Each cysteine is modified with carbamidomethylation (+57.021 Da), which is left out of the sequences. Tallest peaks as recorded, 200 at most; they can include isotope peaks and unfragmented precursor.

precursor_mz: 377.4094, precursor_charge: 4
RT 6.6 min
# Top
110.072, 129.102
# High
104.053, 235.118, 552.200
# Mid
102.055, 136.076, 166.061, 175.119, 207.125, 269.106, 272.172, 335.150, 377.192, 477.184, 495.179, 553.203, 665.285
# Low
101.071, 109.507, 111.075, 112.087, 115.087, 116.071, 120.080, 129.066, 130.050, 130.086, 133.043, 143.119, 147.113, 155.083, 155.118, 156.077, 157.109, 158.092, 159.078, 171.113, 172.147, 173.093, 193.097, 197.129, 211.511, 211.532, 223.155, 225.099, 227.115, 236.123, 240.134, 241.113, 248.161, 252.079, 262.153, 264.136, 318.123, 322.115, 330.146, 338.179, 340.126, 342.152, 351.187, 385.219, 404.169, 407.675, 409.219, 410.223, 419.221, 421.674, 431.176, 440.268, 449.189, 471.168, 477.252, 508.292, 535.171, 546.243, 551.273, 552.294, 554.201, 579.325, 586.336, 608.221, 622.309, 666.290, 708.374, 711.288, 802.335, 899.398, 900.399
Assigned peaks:
ion	m/z
y1 +R	175.12
y2 +C	335.15
y3 +C	495.18
y4 +G	552.20
y5 +I	665.29
y6 +H	802.34
y7 +P	899.40
b2 +MH	269.11
b4 +SD	471.17
b5 +H	608.22
b7^2 +PH	421.67
y1-H2O	157.11
y1-NH3	158.09
y2-NH3	318.12
y4-NH3	535.17
a2	241.11
internal IG-CO	143.12
internal IG	171.11
internal HP-CO	207.13
internal HS	225.10
internal HP	235.12
internal HSD-H2O	322.12
internal HSD	340.13
internal HSDH	477.18
Imm-M	104.05
Imm-H	110.07
Imm-R-NH3	112.09
Imm-C(cam)	133.04
Imm-H isotope	111.08
internal HP isotope	236.12
y4 isotope	553.20
y5 isotope	666.29
y7 isotope	900.40
Best match: MHSDHPHIGCCR (confidence 99%)
Bonds covered: 9 of 11
Measured neutral mass: 1505.608 Da
Order taken from the database: M1-H2, S3-D4

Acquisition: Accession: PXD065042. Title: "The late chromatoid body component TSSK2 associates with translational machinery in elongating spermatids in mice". Species: Mus musculus. Conditions of this sample: strain: C57BL/6; material: testis lysate; treatment: anti-TSSK2 immunoprecipitation; extract: co-immunoprecipitation on Protein G beads. The sample was digested using trypsin. The spectra come from Q Exactive HF, and fragmentation was by HCD.